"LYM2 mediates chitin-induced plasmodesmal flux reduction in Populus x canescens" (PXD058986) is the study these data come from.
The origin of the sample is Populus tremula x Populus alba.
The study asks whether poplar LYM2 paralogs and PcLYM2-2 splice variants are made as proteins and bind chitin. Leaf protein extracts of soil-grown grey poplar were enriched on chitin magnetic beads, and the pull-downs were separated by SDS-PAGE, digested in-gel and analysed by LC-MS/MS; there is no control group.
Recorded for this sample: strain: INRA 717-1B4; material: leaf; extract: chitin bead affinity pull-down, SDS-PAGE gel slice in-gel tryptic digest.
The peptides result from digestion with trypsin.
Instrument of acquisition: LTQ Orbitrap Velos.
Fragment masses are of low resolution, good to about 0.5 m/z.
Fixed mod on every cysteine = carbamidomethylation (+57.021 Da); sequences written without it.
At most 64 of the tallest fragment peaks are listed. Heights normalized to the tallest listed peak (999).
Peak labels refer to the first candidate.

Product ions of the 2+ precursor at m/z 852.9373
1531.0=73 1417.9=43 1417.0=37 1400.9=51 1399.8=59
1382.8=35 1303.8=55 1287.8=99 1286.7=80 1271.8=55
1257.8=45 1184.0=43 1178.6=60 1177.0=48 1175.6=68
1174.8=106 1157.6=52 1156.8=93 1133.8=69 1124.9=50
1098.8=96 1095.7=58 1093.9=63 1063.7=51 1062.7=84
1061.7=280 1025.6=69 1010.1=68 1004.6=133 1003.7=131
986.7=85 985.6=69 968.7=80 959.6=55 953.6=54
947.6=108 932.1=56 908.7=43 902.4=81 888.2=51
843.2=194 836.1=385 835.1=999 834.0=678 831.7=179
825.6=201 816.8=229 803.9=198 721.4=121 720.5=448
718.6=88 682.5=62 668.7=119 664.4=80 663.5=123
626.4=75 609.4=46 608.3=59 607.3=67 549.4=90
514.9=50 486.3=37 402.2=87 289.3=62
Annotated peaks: 402.2 (y3+), 549.4 (y4+), 663.5 (y5+), 720.5 (y6+), 947.6 (y8+), 1061.7 (y9+), 1174.8 (y10+), 1287.8 (y11+), 985.6 (b9+), 1156.8 (b11+), 1303.8 (b12+), 1531.0 (b14+), 626.4 (b6-H2O+), 968.7 (b9-NH3+), 1025.6 (b10-NH3+), 1286.7 (b12-NH3+), 721.4 (y6+ isotope), 1062.7 (y9+ isotope), 1175.6 (y10+ isotope)
Candidate peptides:
1. SNSELLNNLGNFINR, 0.99
Mods: none
Elemental formula: C72H117N23O25
Calculated monoisotopic mass: 1703.8591 Da
Error: +0.6 ppm
Share of listed intensity explained: 29%
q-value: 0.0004
Protein: methionine--tRNA ligase (D5086_0000106460, A0A4V6A9P6)
Residues whose order the peaks leave open: S1-E4, N8-L9, I13-N14